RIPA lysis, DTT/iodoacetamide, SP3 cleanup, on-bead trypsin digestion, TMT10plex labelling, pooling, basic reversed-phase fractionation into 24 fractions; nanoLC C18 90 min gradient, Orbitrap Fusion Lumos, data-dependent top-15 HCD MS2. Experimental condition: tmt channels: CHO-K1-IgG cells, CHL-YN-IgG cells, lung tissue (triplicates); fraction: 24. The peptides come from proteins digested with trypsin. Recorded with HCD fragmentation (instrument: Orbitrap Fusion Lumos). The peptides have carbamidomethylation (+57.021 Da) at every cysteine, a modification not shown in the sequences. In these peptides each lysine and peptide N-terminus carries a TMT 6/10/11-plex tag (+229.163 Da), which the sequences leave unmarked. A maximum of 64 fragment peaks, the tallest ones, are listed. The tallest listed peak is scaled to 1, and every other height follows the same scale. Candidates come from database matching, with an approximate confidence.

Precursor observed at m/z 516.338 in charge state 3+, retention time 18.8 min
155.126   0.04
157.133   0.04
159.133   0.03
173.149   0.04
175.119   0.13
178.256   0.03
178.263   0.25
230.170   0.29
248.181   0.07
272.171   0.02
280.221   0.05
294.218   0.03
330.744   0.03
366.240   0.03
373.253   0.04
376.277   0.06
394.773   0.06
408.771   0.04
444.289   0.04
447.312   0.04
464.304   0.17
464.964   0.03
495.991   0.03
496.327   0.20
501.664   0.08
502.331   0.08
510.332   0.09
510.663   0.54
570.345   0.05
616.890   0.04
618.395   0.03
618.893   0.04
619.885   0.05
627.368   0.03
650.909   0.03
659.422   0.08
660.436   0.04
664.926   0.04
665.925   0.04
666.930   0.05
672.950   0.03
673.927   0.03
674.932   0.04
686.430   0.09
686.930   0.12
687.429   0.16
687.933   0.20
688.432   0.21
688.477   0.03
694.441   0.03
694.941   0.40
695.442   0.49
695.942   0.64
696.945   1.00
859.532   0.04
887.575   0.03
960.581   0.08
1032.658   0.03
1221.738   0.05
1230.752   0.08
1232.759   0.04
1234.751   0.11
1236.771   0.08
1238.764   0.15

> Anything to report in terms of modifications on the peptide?
No, nothing to report.

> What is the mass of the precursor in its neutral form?
1545.992 Da, from (m/z − 1.00728) × 3.

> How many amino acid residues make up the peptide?
9 amino acid residues.

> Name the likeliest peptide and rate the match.
KTGAAAGKR
Match confidence: firm, 99%
Could also be: none close

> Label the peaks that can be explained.
p-NH3+++ (510.663), intact tag (230.170), y1+ (175.119), p-H2O+++ (510.332), y8+ (960.581), b3++ (373.253), b5++ (444.289), y7+ (859.532), b4++ (408.771), y4+ (660.436), b1++ (294.218), y5++ (366.240), b5+ (887.575), b2+ (688.477)

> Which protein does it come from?
Histone H1.3 (LOC100774468, A0A9J7JEG9), residues 26 to 34 (not unique: other genes encoding it, 2).

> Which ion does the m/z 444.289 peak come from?
It is b5++ at m/z 444.289: the first 5 residues (KTGAA), charge 2+.